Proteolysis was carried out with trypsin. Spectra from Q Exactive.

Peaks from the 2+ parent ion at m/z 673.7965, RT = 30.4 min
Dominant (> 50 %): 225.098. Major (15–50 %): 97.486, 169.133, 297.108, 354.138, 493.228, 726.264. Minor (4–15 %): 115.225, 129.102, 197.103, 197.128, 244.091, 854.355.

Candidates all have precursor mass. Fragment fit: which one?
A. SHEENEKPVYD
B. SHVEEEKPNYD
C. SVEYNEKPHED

Select A (SHEENEKPVYD).

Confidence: 99%
Fragment annotation:
int. PV-CO	169.133
a(2)	197.103
int. PV	197.128
b(2)	225.098
int. EN	244.091
y(2)	297.108
b(3)	354.138
y(4)	493.228
b(6)	726.264
b(7)	854.355